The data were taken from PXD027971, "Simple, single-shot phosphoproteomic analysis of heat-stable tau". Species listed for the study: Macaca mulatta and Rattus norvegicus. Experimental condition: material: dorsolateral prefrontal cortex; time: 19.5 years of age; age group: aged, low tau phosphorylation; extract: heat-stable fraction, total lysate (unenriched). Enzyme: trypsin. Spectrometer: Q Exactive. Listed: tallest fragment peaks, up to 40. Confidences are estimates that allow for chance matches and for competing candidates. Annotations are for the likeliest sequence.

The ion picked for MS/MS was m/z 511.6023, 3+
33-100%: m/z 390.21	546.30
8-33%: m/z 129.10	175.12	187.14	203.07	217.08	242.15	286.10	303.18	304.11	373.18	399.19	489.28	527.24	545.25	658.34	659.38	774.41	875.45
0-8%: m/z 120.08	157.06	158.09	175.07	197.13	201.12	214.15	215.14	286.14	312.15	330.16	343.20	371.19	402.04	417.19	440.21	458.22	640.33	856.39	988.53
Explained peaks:
m/z 175.12: y1 +R
m/z 303.18: y3 +GA
m/z 390.21: y4 +S
m/z 489.28: y5 +V
m/z 546.30: y6 +G
m/z 659.38: y7 +L
m/z 774.41: y8 +D
m/z 875.45: y9 +T
m/z 203.07: b2 +SD
m/z 304.11: b3 +T
m/z 417.19: b4 +L
m/z 545.25: b5 +Q
m/z 658.34: b6 +I
m/z 158.09: y1-NH3
m/z 373.18: y4-NH3
m/z 286.10: b3-H2O
m/z 399.19: b4-H2O
m/z 527.24: b5-H2O
m/z 640.33: b6-H2O
m/z 175.07: a2
m/z 187.14: internal TL-CO
m/z 197.13: internal TL-H2O
m/z 214.15: internal LQ-CO
m/z 215.14: internal TL
m/z 217.08: internal DT
m/z 242.15: internal LQ
m/z 312.15: internal DTL-H2O
m/z 330.16: internal DTL
m/z 343.20: internal TLQ
m/z 458.22: internal DTLQ
Proposed peptide: SDTLQITDLGVSGAR (99%)
PTMs: none
Calculated monoisotopic mass: 1531.7842 Da
Precursor mass error: +0.6 ppm
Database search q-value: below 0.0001